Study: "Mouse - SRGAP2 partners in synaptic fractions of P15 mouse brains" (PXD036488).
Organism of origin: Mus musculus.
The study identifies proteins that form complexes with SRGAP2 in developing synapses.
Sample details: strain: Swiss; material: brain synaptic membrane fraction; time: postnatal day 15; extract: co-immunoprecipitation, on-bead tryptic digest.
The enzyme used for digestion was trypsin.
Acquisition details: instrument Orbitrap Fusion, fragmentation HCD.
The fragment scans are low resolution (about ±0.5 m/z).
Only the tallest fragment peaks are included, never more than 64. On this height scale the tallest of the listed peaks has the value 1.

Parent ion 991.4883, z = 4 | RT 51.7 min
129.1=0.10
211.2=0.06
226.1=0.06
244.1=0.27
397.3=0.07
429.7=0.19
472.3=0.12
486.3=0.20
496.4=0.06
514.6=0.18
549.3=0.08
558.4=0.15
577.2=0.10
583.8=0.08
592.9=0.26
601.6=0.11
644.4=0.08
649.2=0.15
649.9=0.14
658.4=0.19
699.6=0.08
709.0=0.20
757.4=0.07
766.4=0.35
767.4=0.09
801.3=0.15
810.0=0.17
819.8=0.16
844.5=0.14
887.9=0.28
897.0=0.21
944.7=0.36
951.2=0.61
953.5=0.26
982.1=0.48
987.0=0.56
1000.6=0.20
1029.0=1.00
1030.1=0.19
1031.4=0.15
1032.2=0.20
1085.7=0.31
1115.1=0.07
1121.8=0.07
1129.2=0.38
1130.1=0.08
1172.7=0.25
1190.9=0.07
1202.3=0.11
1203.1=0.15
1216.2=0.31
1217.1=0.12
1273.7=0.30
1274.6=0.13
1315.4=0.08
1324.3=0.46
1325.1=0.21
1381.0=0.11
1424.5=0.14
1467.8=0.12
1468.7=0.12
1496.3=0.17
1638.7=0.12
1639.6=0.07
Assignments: y1-H2O at 129.1, y2-H2O at 226.1, y2 at 244.1, b8^2 at 429.7, b9^2 at 486.3, y9^2 or b10^2 at 514.6, b11^2 at 558.4, b5 at 577.2, b13^2 at 658.4, b14^2 at 709.0, b15-H2O^2 at 757.4, b15^2 at 766.4, b7 at 801.3, b16^2 at 810.0, b18^2 at 897.0, b19-H2O^2 at 944.7, y18^2 at 951.2, b19^2 or b9-H2O at 953.5, b20^2 at 982.1, p-H2O^4 at 987.0, y19^2 at 1000.6, y20^2 at 1029.0, b21^2 at 1031.4, y21^2 at 1085.7, y22^2 at 1129.2, y23^2 at 1172.7, y24^2 at 1216.2, y25^2 at 1273.7, y26-H2O^2 or b13 at 1315.4, y26^2 at 1324.3, y27^2 at 1381.0, y28^2 at 1424.5, y29^2 at 1467.8, y30^2 at 1496.3, b33^2 at 1638.7
Matches: {"AFRSDSHGLGSSLTDSSSLGVGASCRPSSQPIMSQNLPK selected as M+1": "secure, 98%"}
PTMs: none; Cleavages seen: 18 of 38; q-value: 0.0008; Organism: Mus musculus; Observed mass: 3961.924 Da (M+1 peak)